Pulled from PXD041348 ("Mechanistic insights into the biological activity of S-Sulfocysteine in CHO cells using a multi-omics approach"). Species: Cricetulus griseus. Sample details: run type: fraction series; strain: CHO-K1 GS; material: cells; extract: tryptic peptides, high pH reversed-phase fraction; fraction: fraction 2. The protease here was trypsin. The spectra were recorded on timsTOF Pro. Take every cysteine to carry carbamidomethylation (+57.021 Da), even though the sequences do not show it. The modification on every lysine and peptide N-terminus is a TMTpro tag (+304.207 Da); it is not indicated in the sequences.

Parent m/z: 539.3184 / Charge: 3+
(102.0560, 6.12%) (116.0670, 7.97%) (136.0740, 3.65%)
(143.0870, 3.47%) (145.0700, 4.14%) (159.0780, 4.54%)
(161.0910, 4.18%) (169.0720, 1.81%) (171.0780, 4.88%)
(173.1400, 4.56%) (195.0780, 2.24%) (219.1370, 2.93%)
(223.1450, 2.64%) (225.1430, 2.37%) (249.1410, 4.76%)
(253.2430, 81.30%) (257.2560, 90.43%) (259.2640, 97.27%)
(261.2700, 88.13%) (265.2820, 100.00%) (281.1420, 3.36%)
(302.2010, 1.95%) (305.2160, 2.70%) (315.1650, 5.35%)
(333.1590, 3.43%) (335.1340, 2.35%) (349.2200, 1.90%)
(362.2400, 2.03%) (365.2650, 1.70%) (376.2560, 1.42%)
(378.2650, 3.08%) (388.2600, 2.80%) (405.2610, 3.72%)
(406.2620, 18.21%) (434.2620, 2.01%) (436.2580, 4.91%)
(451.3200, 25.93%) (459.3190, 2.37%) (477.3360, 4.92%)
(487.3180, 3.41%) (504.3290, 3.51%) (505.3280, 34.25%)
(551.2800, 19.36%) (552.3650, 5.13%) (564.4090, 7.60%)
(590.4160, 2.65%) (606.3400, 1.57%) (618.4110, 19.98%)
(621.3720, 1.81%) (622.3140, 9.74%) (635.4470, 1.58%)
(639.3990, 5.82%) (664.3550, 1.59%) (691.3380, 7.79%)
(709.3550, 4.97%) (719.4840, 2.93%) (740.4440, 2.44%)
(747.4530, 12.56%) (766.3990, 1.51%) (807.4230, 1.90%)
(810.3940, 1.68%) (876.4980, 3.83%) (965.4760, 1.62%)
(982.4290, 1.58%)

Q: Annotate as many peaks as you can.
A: 451.3200 [y_1+ +K], 552.3650 [y_2+ +T], 639.3990 [y_3+ +S], 740.4440 [y_4+ +T], 406.2620 [b_1+ +T], 505.3280 [b_2+ +V], 618.4110 [b_3+ +L], 747.4530 [b_4+ +E], 876.4980 [b_5+ +E], 487.3180 [b_2-H2O+], 378.2650 [a_1+], 477.3360 [a_2+], 590.4160 [a_3+], 102.0560 [immonium E]

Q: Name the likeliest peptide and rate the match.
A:
1) TVLEETSTK 99%

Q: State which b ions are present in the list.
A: b1, b2, b3, b4 and b5.

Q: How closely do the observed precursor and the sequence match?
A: +0.5 ppm, based on a calculated m/z of 539.3181.

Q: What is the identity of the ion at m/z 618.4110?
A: m/z: 618.4110 | Ion: b_3+ | Description: the first 3 residues (TVL), charge 1+